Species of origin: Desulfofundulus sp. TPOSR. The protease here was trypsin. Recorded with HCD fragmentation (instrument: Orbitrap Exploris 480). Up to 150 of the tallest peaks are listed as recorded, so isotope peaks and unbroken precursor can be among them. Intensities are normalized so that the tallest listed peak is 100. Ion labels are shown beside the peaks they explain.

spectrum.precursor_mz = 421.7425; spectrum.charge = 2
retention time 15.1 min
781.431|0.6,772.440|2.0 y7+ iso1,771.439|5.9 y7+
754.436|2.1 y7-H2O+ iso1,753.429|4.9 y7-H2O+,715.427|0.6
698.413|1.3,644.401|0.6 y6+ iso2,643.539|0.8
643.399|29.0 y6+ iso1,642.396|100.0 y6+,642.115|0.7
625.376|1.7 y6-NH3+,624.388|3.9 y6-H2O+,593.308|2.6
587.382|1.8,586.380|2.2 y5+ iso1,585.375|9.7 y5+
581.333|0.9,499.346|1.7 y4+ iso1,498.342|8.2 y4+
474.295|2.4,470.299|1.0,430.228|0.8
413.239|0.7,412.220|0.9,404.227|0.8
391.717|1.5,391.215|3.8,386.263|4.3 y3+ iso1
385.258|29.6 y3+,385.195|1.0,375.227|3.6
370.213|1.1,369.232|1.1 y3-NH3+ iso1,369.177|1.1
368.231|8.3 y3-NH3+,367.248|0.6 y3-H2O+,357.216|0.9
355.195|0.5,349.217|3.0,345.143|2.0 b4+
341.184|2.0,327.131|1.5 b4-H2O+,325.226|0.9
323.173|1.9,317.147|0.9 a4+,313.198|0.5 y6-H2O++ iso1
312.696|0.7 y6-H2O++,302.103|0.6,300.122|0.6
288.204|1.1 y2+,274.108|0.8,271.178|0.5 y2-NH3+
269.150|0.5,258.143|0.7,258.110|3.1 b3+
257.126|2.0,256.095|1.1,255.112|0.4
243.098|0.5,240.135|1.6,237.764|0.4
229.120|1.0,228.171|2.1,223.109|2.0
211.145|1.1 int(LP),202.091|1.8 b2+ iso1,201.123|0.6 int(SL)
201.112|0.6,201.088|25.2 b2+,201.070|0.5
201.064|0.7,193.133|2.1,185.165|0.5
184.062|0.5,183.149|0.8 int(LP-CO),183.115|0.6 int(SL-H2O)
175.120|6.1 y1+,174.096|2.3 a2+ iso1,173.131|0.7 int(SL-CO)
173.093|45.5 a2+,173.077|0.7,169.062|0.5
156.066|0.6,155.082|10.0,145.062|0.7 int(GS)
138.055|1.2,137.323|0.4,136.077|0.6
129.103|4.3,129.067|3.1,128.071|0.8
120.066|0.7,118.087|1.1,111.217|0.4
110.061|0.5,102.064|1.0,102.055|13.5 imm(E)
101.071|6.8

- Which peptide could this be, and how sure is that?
  AEGSLPLR
Estimated probability: 99%

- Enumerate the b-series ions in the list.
  b2, b3 and b4.

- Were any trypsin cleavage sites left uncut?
  Zero missed sites.

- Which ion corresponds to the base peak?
  The ion y6+ accounts for m/z 642.396: the last 6 residues (GSLPLR), charge 1+.